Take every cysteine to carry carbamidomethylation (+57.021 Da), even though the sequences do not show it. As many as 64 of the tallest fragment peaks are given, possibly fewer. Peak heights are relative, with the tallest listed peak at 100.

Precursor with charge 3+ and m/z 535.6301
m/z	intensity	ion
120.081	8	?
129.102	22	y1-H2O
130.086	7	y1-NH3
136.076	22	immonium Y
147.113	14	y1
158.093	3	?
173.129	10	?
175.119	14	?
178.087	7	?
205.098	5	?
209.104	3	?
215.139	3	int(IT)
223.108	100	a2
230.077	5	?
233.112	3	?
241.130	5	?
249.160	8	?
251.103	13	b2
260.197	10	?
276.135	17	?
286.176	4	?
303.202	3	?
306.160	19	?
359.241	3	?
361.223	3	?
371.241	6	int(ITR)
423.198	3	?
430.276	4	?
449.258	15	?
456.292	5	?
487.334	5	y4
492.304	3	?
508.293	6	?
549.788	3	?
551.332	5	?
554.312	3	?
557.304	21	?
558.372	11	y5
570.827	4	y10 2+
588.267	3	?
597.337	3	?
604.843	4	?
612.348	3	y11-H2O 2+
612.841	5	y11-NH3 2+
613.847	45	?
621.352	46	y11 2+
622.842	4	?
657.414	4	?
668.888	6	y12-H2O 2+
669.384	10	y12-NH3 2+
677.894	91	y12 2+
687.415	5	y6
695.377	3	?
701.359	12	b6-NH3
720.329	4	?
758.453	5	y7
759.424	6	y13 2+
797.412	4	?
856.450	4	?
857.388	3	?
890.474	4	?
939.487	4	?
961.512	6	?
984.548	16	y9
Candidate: SYITRPEAEAALRK
Estimated probability: 0.99
Chemical formula: C70H117N21O22 | Calculated monoisotopic mass: 1603.8682 Da | Matched intensity: 58% | Bond coverage: 10 of 13 | From protein: Lymphocyte cytosolic protein 2 (LCP2, Q13094) | Position in protein: 425-438 | Stretches of unproven order: P6-E7, A11-R13

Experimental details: This sample is of Homo sapiens origin. Recorded for this sample: clinical group: histologically normal; time: adult; material: CD4+ T cells; extract: basic reversed-phase peptide fractionation; method: basic reversed-phase fractionation, LTQ Orbitrap Elite; fraction: 14. Fragmentation was carried out by HCD.